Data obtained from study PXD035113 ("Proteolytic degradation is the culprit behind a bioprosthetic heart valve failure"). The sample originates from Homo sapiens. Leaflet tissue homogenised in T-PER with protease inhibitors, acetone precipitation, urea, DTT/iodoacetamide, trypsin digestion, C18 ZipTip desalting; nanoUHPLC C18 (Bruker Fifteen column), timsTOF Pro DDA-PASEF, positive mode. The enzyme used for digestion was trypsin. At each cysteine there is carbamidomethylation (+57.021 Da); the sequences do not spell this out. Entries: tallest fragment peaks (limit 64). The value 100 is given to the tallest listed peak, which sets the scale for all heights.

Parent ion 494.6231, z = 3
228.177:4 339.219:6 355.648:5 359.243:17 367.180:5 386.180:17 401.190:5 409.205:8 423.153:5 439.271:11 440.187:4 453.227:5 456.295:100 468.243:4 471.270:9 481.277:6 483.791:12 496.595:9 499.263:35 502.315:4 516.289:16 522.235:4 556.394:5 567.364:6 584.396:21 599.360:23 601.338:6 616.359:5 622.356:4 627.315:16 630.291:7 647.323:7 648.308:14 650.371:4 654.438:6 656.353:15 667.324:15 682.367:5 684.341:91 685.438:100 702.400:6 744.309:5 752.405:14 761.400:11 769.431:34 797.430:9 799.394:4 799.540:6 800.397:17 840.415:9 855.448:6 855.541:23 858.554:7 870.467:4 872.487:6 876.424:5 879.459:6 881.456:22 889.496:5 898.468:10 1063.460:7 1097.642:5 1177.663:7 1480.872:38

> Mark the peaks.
{"y(3)": 359.243, "y(4)": 456.295, "y(5)": 584.396, "y(6)": 685.438, "y(8)": 855.541, "b(3)": 386.180, "b(4)": 499.263, "b(5)": 627.315, "b(6)": 684.341, "b(7)": 797.430, "b(8)": 898.468, "y(4)-NH3": 439.271, "y(5)-NH3": 567.364, "y(9)-NH3^2": 483.791, "b(6)-NH3": 667.324, "b(8)-NH3": 881.456, "a(4)": 471.270, "a(6)": 656.353, "a(7)": 769.431}

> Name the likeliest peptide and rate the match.
RDNIQGITKPAIR (99%)

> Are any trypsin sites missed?
1 missed, following R1.